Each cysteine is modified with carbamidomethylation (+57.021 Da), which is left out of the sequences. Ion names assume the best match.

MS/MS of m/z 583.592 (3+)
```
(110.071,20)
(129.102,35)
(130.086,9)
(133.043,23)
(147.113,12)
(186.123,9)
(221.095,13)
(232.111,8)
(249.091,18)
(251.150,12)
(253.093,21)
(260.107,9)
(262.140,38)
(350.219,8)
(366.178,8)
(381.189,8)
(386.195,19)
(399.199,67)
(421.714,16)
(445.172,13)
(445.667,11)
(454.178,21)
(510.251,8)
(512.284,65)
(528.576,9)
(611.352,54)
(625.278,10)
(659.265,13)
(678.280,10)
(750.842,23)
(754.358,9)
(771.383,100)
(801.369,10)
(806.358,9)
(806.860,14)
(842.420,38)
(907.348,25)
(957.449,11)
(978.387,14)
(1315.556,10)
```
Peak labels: 147.11 is y1, 262.14 is y2, 399.20 is y3, 512.28 is y4, 611.35 is y5, 771.38 is y6, 386.20 is y6²⁺, 842.42 is y7, 421.71 is y7²⁺, 957.45 is y8, 1315.56 is y11, 750.84 is y13²⁺, 801.37 is y14²⁺, 249.09 is b2, 678.28 is b6, 907.35 is b8, 454.18 is b8²⁺, 978.39 is b9, 129.10 is y1-H2O, 130.09 is y1-NH3, 381.19 is y3-H2O, 754.36 is y6-NH3, 445.17 is b8-H2O²⁺, 445.67 is b8-NH3²⁺, 221.10 is a2, 186.12 is int GK, 232.11 is int CV-CO, 251.15 is int LH, 253.09 is int HD, 260.11 is int CV, 350.22 is int VLH, 366.18 is int LHD, 510.25 is int CVLH, 110.07 is imm H, 133.04 is imm C(cam)
Proposed sequence: M[+15.9949]TGKEDNDACVLHDK
Posterior probability: 99%
Intensity explained: 93%
Observed mass: 1747.754 Da
Residues the ladder does not order: G3-K4, E5-D6

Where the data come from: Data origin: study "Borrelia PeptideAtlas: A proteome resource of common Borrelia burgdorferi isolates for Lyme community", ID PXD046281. In terms of species, the sample is from Borreliella burgdorferi. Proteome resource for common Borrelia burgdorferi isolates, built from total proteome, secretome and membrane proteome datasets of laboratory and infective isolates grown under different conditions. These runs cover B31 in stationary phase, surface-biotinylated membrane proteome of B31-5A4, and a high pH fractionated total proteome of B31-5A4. Experimental condition: run type: fraction series; strain: B31-5A4; extract: total proteome, high pH reversed-phase fractionation; fraction: fraction 7.